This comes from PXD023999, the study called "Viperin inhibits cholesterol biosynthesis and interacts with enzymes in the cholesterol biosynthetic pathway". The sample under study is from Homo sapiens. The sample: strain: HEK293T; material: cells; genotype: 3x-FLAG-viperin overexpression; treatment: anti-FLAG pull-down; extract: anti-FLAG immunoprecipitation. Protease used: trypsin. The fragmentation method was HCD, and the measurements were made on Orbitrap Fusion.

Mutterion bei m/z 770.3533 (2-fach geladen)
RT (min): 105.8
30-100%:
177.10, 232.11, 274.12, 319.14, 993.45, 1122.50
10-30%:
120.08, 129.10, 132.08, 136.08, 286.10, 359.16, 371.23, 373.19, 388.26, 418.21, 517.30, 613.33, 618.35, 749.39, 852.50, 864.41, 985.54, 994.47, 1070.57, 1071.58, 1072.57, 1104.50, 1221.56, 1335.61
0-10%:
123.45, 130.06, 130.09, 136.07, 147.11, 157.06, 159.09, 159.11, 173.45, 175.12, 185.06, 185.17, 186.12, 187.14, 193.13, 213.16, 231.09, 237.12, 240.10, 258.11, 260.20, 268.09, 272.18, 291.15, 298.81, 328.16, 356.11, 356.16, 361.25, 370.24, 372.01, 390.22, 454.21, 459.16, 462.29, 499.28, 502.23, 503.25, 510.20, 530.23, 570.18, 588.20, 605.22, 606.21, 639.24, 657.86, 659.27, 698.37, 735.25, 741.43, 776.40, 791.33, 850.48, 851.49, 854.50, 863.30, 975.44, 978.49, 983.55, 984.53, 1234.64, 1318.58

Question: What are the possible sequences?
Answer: [+57.0215]-FNVEEDMTEQIK 85%

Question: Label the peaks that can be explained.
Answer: 147.11 y1, 260.20 y2, 388.26 y3, 517.30 y4, 618.35 y5, 749.39 y6, 864.41 y7, 993.45 y8, 1122.50 y9, 1221.56 y10, 1335.61 y11, 319.14 b2, 418.21 b3, 791.33 b6, 129.10 y1-H2O, 130.09 y1-NH3, 370.24 y3-H2O, 371.23 y3-NH3, 975.44 y8-H2O, 1104.50 y9-H2O, 1318.58 y11-NH3, 530.23 b4-NH3, 659.27 b5-NH3, 177.10 a1, 291.15 a2, 390.22 a3, 240.10 int EQ-H2O, 258.11 int EQ, 359.16 int TEQ, 120.08 Imm-F

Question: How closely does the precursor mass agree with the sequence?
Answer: Theory gives m/z 770.3534; the error is then -0.1 ppm.

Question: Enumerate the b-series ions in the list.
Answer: b2, b3 and b6.